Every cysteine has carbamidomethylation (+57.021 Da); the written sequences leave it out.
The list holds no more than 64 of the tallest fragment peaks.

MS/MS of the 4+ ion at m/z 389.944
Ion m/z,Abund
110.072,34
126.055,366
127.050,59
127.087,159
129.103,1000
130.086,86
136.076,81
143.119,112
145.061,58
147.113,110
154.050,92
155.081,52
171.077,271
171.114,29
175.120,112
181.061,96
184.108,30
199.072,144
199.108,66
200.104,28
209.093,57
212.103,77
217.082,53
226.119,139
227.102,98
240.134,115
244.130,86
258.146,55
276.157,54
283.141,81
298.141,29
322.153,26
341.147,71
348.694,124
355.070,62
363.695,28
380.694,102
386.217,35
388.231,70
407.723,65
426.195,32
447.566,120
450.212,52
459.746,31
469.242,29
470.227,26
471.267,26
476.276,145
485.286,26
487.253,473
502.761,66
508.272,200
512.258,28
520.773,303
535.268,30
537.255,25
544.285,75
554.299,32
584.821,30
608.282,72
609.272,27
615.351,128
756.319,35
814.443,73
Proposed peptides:
* ESGDKPEAQKPNEK: 99%
Molecular formula: C64H105N19O26; Calculated mass: 1555.7478 Da; Share of listed intensity explained: 47%; Cleavages seen: 8 of 13; Protein: Hypoxia up-regulated protein 1 (Hyou1, Q9JKR6); Position in protein: 656-669; Taxon: Mus musculus; Precursor neutral mass: 1555.747 Da; Stretches of unproven order: E1-S2, G3-D4, P6-E7, A8-Q9, P11-N12
Interpreted peaks: 147.113 (y1); 276.157 (y2); 487.253 (y4); 244.130 (y4++); 615.351 (y5); 814.443 (y7); 407.723 (y7++); 520.773 (y9++); 584.821 (y10++); 447.566 (y12+++); 217.082 (b2); 129.103 (y1-H2O); 130.086 (y1-NH3); 258.146 (y2-H2O); 469.242 (y4-H2O); 470.227 (y4-NH3); 363.695 (y6-NH3++); 512.258 (y9-NH3++); 199.072 (b2-H2O); 298.141 (internal PEA); 341.147 (internal PNE); 554.299 (internal PEAQK)

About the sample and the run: Biological source: Mus musculus. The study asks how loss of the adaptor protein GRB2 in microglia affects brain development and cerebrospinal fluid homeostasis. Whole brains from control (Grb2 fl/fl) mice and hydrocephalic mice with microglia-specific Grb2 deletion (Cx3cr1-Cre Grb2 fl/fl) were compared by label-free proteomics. Sample conditions: material: whole brain; genotype: microglia-specific Grb2 knockout (Cx3cr1-Cre Grb2 fl/fl); health: hydrocephalus. Peptides were produced with trypsin as the protease. Spectra were acquired by HCD fragmentation; the instrument was Q Exactive Plus.